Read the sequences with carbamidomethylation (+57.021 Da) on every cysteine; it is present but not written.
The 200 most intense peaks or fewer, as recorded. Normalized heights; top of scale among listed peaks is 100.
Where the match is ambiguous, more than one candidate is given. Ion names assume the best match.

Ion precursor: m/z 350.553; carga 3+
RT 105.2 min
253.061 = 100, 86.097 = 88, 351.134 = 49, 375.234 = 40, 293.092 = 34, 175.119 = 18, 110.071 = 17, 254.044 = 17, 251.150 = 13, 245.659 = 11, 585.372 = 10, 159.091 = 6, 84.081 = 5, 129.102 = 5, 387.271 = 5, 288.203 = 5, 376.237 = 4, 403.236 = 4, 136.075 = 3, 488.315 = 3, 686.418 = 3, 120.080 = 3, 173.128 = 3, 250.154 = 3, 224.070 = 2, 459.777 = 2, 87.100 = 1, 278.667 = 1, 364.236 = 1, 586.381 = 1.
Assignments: 175.12 y1+ +R; 288.20 y2+ +I; 375.23 y3+ +S; 488.32 y4+ +L; 585.37 y5+ +P; 686.42 y6+ +T; 364.24 b3+ +LLH; 403.24 y7-H2O++; 459.78 y8-H2O++; 251.15 int(LH); 86.10 Imm-L/I; 110.07 Imm-H; 87.10 Imm-L/I isotope; 376.24 y3+ isotope; 586.38 y5+ isotope
Putative peptide: LLHTPLSIR [0.99]
PTMs: none; Chemical formula: C48H84N14O12; Matched intensity: 46%; Bonds covered: 6 of 8; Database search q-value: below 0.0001; Stretches of unproven order: L1-H3

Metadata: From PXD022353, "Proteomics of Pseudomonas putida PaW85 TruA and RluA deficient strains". organism=Pseudomonas putida KT2440. Experimental condition: strain: PaW85 (KT2440 isogenic); material: whole cells; genotype: rluA deletion; medium: M9 glucose + casamino acids; time: mid-log phase. Digestion protease: trypsin. The instrument in this experiment was LTQ Orbitrap XL.